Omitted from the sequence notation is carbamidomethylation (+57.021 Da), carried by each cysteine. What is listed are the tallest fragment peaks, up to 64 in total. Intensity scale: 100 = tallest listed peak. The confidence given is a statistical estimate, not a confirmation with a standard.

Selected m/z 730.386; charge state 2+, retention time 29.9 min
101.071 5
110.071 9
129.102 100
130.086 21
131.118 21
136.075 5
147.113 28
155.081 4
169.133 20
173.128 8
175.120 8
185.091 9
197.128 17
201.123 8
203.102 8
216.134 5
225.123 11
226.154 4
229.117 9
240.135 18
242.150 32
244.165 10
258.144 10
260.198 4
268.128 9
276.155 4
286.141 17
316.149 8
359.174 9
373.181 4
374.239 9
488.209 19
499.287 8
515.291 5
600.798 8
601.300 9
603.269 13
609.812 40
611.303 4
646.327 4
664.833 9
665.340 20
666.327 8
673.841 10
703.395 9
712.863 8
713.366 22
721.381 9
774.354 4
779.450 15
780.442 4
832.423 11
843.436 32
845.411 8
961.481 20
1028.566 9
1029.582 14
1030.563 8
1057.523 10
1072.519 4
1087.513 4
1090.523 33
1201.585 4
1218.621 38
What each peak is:
101.071 immonium Q
129.102 y1-H2O
130.086 y1-NH3
147.113 y1
225.123 b2-NH3
242.150 b2
260.198 y2
374.239 y3
499.287 b4
601.300 y10-NH3(2+)
609.812 y10(2+)
611.303 b5-NH3
664.833 y11-H2O(2+)
673.841 y11(2+)
703.395 y6
721.381 precursor-H2O(2+)
961.481 y8
1072.519 y9-H2O
1090.523 y9
1201.585 y10-NH3
1218.621 y10
Putative peptide: LQKEEESLENIK
Probability: 0.99
Chemical formula: C62H106N16O24 | Theoretical neutral mass: 1458.7566 Da | Share of listed intensity explained: 48% | Cleavages seen: 8 of 11 | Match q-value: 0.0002 | Source protein: RNA helicase (100113886, A0A7M7H5A1) | Taxon: Nasonia vitripennis

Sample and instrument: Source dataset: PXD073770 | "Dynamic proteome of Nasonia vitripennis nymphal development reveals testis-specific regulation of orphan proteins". Source organism: Nasonia vitripennis. Tissues crushed in liquid nitrogen, lysed in PBS with 0.1% SDS and protease inhibitors; 15 µg short-run SDS-PAGE, single band in-gel reduced, alkylated, trypsin-digested; label-free nanoLC-MS/MS on Q Exactive HF. The proteins had been digested by trypsin. Which instrument? Q Exactive HF.